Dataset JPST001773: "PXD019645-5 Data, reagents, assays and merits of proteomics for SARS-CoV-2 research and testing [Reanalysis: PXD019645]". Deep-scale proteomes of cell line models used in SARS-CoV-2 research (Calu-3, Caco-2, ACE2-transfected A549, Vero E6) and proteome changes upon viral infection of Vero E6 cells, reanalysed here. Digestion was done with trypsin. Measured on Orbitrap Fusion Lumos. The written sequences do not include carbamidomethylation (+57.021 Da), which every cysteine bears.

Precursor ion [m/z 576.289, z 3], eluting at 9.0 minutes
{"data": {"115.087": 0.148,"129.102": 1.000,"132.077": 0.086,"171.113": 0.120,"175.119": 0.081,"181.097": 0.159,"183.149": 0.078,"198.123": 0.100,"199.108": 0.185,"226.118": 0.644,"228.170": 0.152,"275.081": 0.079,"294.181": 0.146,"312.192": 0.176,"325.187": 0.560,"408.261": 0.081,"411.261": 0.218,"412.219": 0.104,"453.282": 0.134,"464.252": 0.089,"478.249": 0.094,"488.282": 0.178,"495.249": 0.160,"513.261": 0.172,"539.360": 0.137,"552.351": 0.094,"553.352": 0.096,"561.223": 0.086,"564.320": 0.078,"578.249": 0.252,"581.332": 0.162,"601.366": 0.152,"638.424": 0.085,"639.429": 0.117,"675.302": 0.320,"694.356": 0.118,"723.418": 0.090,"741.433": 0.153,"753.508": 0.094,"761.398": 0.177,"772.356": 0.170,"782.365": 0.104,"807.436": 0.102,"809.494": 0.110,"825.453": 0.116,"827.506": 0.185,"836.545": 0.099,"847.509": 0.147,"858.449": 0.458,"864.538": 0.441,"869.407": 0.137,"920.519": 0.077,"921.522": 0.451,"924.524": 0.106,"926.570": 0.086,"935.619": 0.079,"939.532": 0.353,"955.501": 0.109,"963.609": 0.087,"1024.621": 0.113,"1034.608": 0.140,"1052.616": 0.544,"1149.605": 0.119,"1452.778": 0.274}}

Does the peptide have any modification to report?
Nope.

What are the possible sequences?
1. NCFRPPPPCIALER | 99%

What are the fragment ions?
175.12 y1, 275.08 b2, 488.28 y4, 561.22 b4-NH3, 578.25 b4, 601.37 y5, 675.30 b5, 761.40 y6, 772.36 b6, 858.45 y7, 869.41 b7, 955.50 y8, 1149.61 y10, 1452.78 y12

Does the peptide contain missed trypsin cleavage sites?
Missed cleavages: none.

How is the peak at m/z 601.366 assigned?
The ion at m/z 601.366 is y5, corresponding to the last 5 residues (IALER), charge 1+.